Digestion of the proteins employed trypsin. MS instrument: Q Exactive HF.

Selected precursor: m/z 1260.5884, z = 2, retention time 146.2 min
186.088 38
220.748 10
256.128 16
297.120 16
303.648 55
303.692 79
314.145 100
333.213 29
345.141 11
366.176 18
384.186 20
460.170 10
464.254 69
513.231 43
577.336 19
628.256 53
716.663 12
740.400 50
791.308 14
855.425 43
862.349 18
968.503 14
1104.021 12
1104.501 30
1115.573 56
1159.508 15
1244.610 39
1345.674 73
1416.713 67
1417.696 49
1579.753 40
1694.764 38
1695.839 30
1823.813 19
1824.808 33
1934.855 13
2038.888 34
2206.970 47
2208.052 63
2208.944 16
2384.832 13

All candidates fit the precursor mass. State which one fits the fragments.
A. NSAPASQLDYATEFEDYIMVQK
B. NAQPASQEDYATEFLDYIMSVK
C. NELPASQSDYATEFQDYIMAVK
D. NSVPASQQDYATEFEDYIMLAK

B, sequence NAQPASQEDYATEFLDYIMSVK. A count of matched b and y ions gives 0 for A, 15 for B, 0 for C and 0 for D.

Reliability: 99%
Peak labels:
186.088 → b2
256.128 → int PAS
297.120 → b3-NH3
314.145 → b3
333.213 → y3
345.141 → int SQE
384.186 → int QPAS
460.170 → int SQED
464.254 → y4
513.231 → int PASQE
577.336 → y5
628.256 → int PASQED
740.400 → y6
855.425 → y7
968.503 → y8
1104.021 → y19++
1115.573 → y9
1159.508 → y20-NH3++
1244.610 → y10
1345.674 → y11
1416.713 → y12
1579.753 → y13
1823.813 → y15
1824.808 → y15 M+1
1934.855 → y16-NH3
2038.888 → b18-H2O